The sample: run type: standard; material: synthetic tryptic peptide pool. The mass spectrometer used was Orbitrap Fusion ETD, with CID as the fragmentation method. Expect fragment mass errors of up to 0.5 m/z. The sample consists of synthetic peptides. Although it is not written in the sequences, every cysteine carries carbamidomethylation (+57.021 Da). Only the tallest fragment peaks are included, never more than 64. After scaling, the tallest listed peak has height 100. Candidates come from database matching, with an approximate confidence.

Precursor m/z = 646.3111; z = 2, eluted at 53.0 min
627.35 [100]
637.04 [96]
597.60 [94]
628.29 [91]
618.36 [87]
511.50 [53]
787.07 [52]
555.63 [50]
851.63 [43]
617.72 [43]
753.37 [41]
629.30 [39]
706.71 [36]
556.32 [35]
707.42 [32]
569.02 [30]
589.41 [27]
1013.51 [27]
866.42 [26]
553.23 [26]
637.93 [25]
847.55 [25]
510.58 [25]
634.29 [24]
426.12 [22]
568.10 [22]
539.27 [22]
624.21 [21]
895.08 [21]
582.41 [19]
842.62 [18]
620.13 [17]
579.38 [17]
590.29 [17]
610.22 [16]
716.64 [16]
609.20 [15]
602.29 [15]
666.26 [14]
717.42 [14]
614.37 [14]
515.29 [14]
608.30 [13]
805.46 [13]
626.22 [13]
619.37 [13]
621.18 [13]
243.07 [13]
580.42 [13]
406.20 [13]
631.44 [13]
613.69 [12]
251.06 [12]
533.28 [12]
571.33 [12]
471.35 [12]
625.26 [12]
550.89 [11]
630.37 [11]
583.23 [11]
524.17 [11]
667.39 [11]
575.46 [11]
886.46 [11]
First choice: DYFLSLFGDSK (prob. 99%)
Molecular formula: C61H86N12O19
Theoretical neutral mass: 1290.6132 Da
Precursor mass error: -4.3 ppm
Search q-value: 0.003
Specificity: one end was not made by the enzyme
Explained peaks:
prec-H2O++: 637.04
y7: 753.37
y9: 1013.51
y8: 866.42
y5: 553.23
b3: 426.12
b4: 539.27
y6: 666.26
b5-H2O: 608.30
b5: 626.22
y4: 406.20
a2: 251.06
b7: 886.46